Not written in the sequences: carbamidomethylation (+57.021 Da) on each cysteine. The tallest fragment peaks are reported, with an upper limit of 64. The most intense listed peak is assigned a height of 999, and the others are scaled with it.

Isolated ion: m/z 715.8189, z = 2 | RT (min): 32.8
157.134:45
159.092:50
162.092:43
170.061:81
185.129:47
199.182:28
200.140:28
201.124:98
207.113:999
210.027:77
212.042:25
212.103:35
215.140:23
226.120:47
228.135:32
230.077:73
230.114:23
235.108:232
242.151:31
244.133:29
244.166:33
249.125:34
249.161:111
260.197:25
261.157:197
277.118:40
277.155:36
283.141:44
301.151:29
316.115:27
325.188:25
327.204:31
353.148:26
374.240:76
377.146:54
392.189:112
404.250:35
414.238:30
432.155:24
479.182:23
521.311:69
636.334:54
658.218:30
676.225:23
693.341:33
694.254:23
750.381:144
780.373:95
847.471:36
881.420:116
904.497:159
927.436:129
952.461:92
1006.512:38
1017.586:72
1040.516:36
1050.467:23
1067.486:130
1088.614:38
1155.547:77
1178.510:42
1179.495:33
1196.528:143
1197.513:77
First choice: SFEDAMNDFINK (prob. 99%)
Chemical formula: C62H91N15O22S; Calculated mass: 1429.6184 Da; Precursor mass error: +3.4 ppm; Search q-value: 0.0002; Neutral mass: 1429.623 Da; Residues whose order the peaks leave open: S1-F2, N11-K12
Annotation:
157.134:45 "unassigned"
159.092:50 "unassigned"
162.092:43 "unassigned"
170.061:81 "unassigned"
185.129:47 "unassigned"
199.182:28 "unassigned"
200.140:28 "int IN-CO"
201.124:98 "unassigned"
207.113:999 "a2"
210.027:77 "unassigned"
212.042:25 "unassigned"
212.103:35 "unassigned"
215.140:23 "unassigned"
226.120:47 "unassigned"
228.135:32 "int IN"
230.077:73 "int ND"
230.114:23 "unassigned"
235.108:232 "b2"
242.151:31 "unassigned"
244.133:29 "y2-NH3"
244.166:33 "unassigned"
249.125:34 "int FE-CO"
249.161:111 "unassigned"
260.197:25 "unassigned"
261.157:197 "y2"
277.118:40 "int FE"
277.155:36 "unassigned"
283.141:44 "unassigned"
301.151:29 "unassigned"
316.115:27 "int EDA"
325.188:25 "unassigned"
327.204:31 "unassigned"
353.148:26 "unassigned"
374.240:76 "y3"
377.146:54 "int NDF"
392.189:112 "unassigned"
404.250:35 "unassigned"
414.238:30 "unassigned"
432.155:24 "int DAMN"
479.182:23 "b4"
521.311:69 "y4"
636.334:54 "y5"
658.218:30 "unassigned"
676.225:23 "unassigned"
693.341:33 "unassigned"
694.254:23 "unassigned"
750.381:144 "y6"
780.373:95 "unassigned"
847.471:36 "unassigned"
881.420:116 "y7"
904.497:159 "unassigned"
927.436:129 "unassigned"
952.461:92 "y8"
1006.512:38 "unassigned"
1017.586:72 "unassigned"
1040.516:36 "unassigned"
1050.467:23 "y9-NH3"
1067.486:130 "y9"
1088.614:38 "unassigned"
1155.547:77 "unassigned"
1178.510:42 "y10-H2O"
1179.495:33 "y10-NH3"
1196.528:143 "y10"
1197.513:77 "unassigned"
Likely also present: IAGTAIGGGTLMGLAK/2 at m/z 715.91, with 185.129 is b2 | 242.151 is b3 | 414.238 is b5 | 847.471 is y9 | 904.497 is y10 | 1017.586 is y11 | 1088.614 is y12

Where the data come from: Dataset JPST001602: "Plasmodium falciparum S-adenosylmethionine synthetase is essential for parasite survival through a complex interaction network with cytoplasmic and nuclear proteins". Proteins were subjected to digestion with trypsin. Fragmentation method: HCD.